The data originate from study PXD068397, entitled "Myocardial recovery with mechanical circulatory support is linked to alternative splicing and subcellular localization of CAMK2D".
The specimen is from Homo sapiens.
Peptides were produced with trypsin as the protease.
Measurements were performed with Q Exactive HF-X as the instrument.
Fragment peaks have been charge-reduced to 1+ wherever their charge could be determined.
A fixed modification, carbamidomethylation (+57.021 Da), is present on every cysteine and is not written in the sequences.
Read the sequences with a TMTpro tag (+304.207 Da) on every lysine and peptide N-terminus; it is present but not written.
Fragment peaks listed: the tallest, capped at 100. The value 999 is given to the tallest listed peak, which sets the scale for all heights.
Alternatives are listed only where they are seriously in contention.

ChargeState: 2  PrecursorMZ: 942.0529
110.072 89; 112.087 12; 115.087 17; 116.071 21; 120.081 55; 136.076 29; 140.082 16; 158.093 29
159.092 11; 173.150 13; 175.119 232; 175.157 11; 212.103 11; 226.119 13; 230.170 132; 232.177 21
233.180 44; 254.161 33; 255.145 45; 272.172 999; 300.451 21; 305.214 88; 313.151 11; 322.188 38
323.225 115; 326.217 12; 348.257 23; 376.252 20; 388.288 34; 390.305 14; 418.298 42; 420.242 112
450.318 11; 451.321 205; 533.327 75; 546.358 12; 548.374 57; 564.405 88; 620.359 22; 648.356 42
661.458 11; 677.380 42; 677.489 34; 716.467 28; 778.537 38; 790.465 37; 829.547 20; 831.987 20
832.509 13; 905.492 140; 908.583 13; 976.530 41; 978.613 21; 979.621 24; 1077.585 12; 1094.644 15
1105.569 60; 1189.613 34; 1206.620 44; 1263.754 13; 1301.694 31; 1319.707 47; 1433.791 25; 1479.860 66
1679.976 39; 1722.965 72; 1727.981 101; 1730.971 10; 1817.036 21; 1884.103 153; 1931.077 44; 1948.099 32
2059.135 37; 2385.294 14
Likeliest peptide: DLSGLDAETLLK
Certainty: secure, 99%
Other contenders: none found
PTMs: only the fixed ones; Error: +0.2 ppm; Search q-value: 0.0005; Species: Homo sapiens; Observed mass: 1882.091 Da; Order not shown by the fragments: none
What each peak is:
305.214: whole tag
420.242: b1
451.321: y1
533.327: b2
564.405: y2
620.359: b3
677.380: b4
677.489: y3
778.537: y4
790.465: b5
905.492: b6
976.530: b7
978.613: y6
979.621: y6 isotope
1105.569: b8
1206.620: b9
1263.754: y9
1301.694: b10-H2O
1319.707: b10